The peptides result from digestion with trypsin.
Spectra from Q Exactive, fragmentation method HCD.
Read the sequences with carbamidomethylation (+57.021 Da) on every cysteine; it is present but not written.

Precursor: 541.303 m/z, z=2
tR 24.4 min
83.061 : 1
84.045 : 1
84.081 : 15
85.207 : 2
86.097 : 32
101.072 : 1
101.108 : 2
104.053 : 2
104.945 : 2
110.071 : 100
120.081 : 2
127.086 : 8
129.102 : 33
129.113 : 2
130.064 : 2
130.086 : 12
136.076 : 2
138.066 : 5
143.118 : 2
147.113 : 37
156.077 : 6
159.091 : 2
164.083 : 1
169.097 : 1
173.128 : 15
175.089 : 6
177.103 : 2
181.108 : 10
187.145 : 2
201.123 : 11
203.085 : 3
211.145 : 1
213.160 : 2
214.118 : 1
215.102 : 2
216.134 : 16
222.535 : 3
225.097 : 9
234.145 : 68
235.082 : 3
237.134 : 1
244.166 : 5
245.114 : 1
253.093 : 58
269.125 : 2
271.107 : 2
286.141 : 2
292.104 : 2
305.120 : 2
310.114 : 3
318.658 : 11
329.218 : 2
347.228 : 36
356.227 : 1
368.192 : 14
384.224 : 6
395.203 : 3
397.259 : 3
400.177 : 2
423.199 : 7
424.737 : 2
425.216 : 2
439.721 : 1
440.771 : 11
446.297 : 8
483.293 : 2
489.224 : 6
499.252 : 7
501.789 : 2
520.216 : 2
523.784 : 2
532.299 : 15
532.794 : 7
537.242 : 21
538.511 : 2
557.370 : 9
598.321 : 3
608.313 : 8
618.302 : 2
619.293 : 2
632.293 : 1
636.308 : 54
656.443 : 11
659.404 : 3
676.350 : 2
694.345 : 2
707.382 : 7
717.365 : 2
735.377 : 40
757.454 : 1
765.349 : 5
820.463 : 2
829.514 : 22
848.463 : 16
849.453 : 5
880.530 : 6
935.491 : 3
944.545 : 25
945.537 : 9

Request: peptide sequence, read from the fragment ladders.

From precursor m/z 541.303 and charge 2+, the neutral mass comes to 1080.591 Da.

Start at 19.018 (water plus a proton) and follow the y series from the C-terminus:
y1 147.113: +128.095 = K
y2 234.145: +87.032 = S
y3 347.228: +113.083 = L/I
y4 446.297: +99.069 = V
y6 659.404: +213.107 = tentatively G + R, or N + V, order unknown
y8 829.514: +170.110 = tentatively A + V, or G + L/I, order unknown
y9 944.545: +115.031 = D
Step from the last y ion to MH+: 137.05 = H

b ladder from the N-terminus, baseline proton = 1.007:
b2 253.093: +252.086 = tentatively D + H, order unknown
b3 310.114: +57.021 = G
b4 423.199: +113.085 = L/I
b5 537.242: +114.043 = N
b6 636.308: +99.066 = V
b7 735.377: +99.069 = V
b8 848.463: +113.086 = L/I
b9 935.491: +87.028 = S
Last b ion to MH+ minus water: 128.10 = K

The peptide matched here is HDGLNVVLSK; its mass is calculated as 1080.593 Da. The steps do not tell L from I, so the letters chosen there are not shown by the ladders.

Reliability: confident, 99%
Annotation:
m/z 84.08: imm(K-NH3)
m/z 86.10: imm(L/I)
m/z 101.11: imm(K)
m/z 110.07: imm(H)
m/z 129.10: y1-H2O
m/z 130.09: y1-NH3
m/z 147.11: y1
m/z 173.13: internal-LS-CO
m/z 201.12: internal-LS
m/z 213.16: internal-VL
m/z 214.12: internal-NV
m/z 216.13: y2-H2O
m/z 225.10: a2
m/z 234.15: y2
m/z 235.08: b2-H2O
m/z 253.09: b2
m/z 269.13: b5(2+)
m/z 286.14: internal-DGL
m/z 292.10: b3-H2O
m/z 310.11: b3
m/z 318.66: b6(2+)
m/z 329.22: y3-H2O
m/z 347.23: y3
m/z 368.19: b7(2+)
m/z 384.22: internal-GLNV
m/z 395.20: a4
m/z 423.20: b4
m/z 424.74: b8(2+)
m/z 446.30: y4
m/z 520.22: b5-NH3
m/z 532.30: p-H2O(2+)
m/z 532.79: p-NH3(2+)
m/z 537.24: b5
m/z 608.31: a6
m/z 618.30: b6-H2O
m/z 636.31: b6
m/z 659.40: y6
m/z 707.38: a7
m/z 717.37: b7-H2O
m/z 735.38: b7
m/z 820.46: a8
m/z 829.51: y8
m/z 848.46: b8
m/z 935.49: b9
m/z 944.55: y9